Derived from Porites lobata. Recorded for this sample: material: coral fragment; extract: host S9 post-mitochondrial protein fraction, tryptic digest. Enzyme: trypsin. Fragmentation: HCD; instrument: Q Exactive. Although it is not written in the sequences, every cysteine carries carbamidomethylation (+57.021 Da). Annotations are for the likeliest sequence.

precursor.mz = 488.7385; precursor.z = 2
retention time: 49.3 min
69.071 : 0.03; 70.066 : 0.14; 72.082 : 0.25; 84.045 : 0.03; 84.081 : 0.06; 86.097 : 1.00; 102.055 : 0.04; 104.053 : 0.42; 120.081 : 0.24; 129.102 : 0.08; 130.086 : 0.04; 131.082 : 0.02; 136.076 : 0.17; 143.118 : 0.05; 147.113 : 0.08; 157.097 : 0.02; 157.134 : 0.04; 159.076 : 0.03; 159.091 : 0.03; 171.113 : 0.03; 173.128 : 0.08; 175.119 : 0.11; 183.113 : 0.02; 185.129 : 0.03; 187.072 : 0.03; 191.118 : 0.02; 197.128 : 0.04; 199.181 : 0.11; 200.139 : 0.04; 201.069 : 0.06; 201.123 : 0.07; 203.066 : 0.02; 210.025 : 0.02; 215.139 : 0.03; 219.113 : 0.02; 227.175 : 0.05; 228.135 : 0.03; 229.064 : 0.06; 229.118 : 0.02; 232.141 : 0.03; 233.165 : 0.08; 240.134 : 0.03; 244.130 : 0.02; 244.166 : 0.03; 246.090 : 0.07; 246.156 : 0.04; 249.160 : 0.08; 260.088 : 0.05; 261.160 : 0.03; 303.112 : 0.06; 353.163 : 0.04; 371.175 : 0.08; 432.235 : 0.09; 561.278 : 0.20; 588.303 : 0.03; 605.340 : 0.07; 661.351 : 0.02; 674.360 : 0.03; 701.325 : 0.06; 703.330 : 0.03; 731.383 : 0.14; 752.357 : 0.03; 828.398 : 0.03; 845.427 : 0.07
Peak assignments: 86.10 [immonium L/I]; 104.05 [immonium M]; 561.28 [y4]; 731.38 [y6]; 175.12 [y1]; 432.24 [y3]; 845.43 [y7]; 246.09 [b2]; 303.11 [b3]; 229.06 [b2-NH3]; 143.12 [int GI-CO]; 102.06 [immonium E]; 246.16 [y2]; 84.05 [immonium E-H2O]; 674.36 [y5]; 828.40 [y7-NH3]; 171.11 [int GI]; 159.09 [immonium W]
Plausible peptides: {"MNGIEWAR": "confident, 99%"}
Modifications: none
Elemental formula: C42H65N13O12S
Theoretical neutral mass: 975.4596 Da
Precursor error: +2.9 ppm
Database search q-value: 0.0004
Protein: Uncharacterized protein (PLOB_00019250, A0ABN8REA8)
Species: Porites lobata
Precursor neutral mass: 975.462 Da
Order taken from the database: none